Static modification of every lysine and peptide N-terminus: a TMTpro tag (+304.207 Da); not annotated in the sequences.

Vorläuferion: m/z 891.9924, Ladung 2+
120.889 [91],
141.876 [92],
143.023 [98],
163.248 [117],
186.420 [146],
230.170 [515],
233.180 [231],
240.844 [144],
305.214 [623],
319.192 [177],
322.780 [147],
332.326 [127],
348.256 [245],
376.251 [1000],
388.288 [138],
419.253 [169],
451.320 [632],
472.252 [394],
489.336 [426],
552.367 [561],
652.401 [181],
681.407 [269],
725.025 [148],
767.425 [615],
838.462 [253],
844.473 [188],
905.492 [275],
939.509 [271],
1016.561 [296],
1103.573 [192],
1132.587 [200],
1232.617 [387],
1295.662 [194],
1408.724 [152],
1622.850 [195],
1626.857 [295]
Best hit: ALYDATYETK (0.99)
Molecular formula: C69[13C]14H129N13[15N]4O25
Error: +0.3 ppm
Intensity explained: 55%
Cleavages seen: 9 of 9
Peptide ends: one end was not made by the enzyme
Order not shown by the fragments: none
Interpreted peaks:
ion	m/z
b1	376.251
y1	451.320
cleaved tag	305.214
b4	767.425
y2	552.367
b2	489.336
y6	1016.561
b6	939.509
y3	681.407
b5	838.462
a1	348.256
y4	844.473
b3	652.401

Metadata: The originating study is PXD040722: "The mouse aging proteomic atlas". This sample is of Mus musculus origin. Conditions of this sample: strain: C57BL/6J; genotype: wild type; mixed in run: ages 6, 15, 24 and 30 months. The proteins had been digested by trypsin. Which instrument? Orbitrap Fusion Lumos.